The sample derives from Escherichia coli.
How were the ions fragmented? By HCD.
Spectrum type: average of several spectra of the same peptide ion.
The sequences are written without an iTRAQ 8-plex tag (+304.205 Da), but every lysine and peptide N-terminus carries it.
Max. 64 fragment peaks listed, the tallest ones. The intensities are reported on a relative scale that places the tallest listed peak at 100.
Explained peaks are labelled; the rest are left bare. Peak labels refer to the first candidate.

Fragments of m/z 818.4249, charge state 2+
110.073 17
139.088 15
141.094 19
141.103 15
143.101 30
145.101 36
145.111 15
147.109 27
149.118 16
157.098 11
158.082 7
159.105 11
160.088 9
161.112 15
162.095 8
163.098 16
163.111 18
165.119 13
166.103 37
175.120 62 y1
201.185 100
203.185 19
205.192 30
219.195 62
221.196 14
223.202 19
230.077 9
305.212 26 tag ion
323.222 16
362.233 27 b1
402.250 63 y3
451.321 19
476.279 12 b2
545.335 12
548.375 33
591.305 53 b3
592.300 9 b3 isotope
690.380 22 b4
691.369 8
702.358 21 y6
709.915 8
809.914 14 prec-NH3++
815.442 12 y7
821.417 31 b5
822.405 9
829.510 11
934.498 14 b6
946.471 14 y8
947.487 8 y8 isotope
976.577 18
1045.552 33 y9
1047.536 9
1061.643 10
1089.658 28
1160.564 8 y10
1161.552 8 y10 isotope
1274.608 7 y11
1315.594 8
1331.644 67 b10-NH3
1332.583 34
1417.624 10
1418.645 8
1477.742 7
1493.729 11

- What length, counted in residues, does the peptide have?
  The peptide is 12 residues long.

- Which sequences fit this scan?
  GNDVMIANDNLR (0.99)